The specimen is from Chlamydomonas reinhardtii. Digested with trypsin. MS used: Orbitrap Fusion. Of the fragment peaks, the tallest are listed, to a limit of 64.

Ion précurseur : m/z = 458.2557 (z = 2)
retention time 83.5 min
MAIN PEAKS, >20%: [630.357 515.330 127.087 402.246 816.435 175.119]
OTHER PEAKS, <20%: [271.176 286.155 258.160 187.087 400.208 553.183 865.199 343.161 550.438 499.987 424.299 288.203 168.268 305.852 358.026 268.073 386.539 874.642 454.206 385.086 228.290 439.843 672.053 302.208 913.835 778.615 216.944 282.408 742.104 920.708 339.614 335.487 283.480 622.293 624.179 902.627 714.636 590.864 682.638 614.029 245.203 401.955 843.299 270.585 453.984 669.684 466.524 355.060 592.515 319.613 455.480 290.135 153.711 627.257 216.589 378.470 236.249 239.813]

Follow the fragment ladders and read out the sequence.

A precursor at m/z 458.2557 with charge 2+ means a neutral mass of 914.497 Da.

y ladder (C-terminus first), start = water + proton (19.018):
y1 175.119: +156.101 = R
y2 288.203: +113.084 = L/I
y? 402.246: +114.043 = tentatively N, or G + G
y? 515.330: +113.084 = L/I
y? 630.357: +115.027 = D
y? 816.435: +186.078 = W
Gap from the last y ion to MH+: 99.07 = V

What the steps support is VWDL<gap 114.043>LR; they leave the rest open. Read L as L or I.

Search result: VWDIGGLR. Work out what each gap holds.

114.043 = GG (calculated 114.043)
Peptide mass: 914.497 Da (calculated).

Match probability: 0.99
Fragment assignments: [(175.119, "y1"), (258.160, "a2"), (271.176, "y2-NH3"), (286.155, "b2"), (288.203, "y2"), (343.161, "internal DIGG"), (400.208, "y7-NH3^2+"), (402.246, "y4"), (515.330, "y5"), (630.357, "y6"), (816.435, "y7")]